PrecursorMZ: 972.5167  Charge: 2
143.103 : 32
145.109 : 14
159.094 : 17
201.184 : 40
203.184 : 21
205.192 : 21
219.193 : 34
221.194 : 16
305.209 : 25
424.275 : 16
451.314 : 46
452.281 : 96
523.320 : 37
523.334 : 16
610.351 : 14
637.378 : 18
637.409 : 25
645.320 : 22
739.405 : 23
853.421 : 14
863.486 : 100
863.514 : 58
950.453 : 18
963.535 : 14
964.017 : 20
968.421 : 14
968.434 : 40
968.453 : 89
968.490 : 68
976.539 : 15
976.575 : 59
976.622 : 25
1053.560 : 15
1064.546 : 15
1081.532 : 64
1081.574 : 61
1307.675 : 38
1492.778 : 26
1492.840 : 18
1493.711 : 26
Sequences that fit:
  (+304.21)-FASENDLPEWK(+304.21) (confidence 0.99)
Modifications: an iTRAQ 8-plex tag on the N-terminus and an iTRAQ 8-plex tag on K11 | Bond coverage: 9 of 10 | Precursor neutral mass: 1943.019 Da | Residues the ladder does not order: P8-E9
Assigned peaks:
| m/z | ion |
|---|---|
| 159.094 | immonium W |
| 451.314 | y1 |
| 452.281 | b1 |
| 523.320 | b2 |
| 610.351 | b3 |
| 637.409 | y2 |
| 739.405 | b4 |
| 853.421 | b5 |
| 863.486 | y4 |
| 950.453 | b6-H2O |
| 964.017 | prec-NH3²⁺ |
| 968.453 | b6 |
| 976.575 | y5 |
| 1081.532 | b7 |
| 1492.778 | y10 |
| 1493.711 | b10 |

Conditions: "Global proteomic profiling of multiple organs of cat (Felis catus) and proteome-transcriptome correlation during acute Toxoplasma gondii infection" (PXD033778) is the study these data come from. The analysed material came from Felis catus. Experimental condition: time: 7 days post-infection. Digestion protease: trypsin. Acquisition was done on TripleTOF 5600.